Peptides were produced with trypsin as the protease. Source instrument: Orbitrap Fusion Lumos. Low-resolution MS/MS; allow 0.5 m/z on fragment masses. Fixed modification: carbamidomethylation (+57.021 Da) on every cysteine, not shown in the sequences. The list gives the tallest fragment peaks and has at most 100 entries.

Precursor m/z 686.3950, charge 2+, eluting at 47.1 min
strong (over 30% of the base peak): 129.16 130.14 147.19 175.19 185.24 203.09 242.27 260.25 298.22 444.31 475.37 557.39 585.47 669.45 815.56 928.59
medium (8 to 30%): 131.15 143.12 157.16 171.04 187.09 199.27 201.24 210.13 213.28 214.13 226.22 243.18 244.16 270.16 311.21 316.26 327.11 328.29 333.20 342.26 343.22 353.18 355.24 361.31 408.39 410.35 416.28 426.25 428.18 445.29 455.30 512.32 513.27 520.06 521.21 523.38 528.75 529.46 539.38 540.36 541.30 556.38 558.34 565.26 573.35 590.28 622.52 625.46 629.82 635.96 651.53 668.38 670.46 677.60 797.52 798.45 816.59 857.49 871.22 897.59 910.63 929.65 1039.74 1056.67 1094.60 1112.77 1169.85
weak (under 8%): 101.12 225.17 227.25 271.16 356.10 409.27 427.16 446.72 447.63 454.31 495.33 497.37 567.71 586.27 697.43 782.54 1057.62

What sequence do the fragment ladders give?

Precursor m/z 686.3950 at 2+ works out to 1370.775 Da neutral mass.

For the y series, read from the C-terminus and start from water plus a proton (19.018):
y1 147.19: +128.17 = K/Q
y2 260.25: +113.06 = L/I
y3 361.31: +101.06 = T
y4 475.37: +114.06 = N
y5 590.28: +114.91 = D
y7 815.56: +225.28 = a gap that could be K/Q + P
y8 928.59: +113.03 = L/I
y9 1056.67: +128.08 = K/Q
y10 1169.85: +113.18 = L/I
MH+ minus the last y ion: 201.93 = a gap that could be A + M, or D + S, or T + T

The b ladder begins at 1.007 (a proton) and is read from the N-terminus:
b2 203.09: +202.08 = a gap that could be A + M, or D + S, or T + T
b3 316.26: +113.17 = L/I
b4 444.31: +128.05 = K/Q
b5 557.39: +113.08 = L/I
b7 782.54: +225.15 = a gap that could be K/Q + P
b8 897.59: +115.05 = D
b10 1112.77: +215.18 = a gap that could be K/Q + S, or N + T
Remaining mass between the last b ion and MH+ - H2O: 241.00 = a gap that could be K/Q + L/I

From these steps alone: (202.08 Da)L(K/Q)L(225.15 Da)DNTL(K/Q). L = Leu or Ile.

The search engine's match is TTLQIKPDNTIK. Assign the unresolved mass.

Gap 202.08 -> TT (202.095)
Gap 225.15 -> KP (225.148)
Peptide mass: 1370.777 Da (calculated).

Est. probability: 0.99
Ion assignments: 129.16 is y1-H2O, 147.19 is y1, 175.19 is a2, 185.24 is b2-H2O, 203.09 is b2, 242.27 is y2-H2O, 260.25 is y2, 298.22 is b3-H2O, 316.26 is b3, 361.31 is y3, 408.39 is y7^2+, 416.28 is a4, 426.25 is b4-H2O, 444.31 is b4, 445.29 is b4 13C, 475.37 is y4, 497.37 is b9-H2O^2+, 539.38 is b5-H2O, 557.39 is b5, 558.34 is b5 13C, 573.35 is y5-NH3, 585.47 is y10^2+, 590.28 is y5, 635.96 is y11^2+, 677.60 is p-H2O^2+, 782.54 is b7, 797.52 is y7-H2O, 815.56 is y7, 816.59 is y7 13C, 897.59 is b8, 910.63 is y8-H2O, 928.59 is y8, 929.65 is y8 13C, 1056.67 is y9, 1057.62 is y9 13C, 1094.60 is b10-H2O, 1112.77 is b10, 1169.85 is y10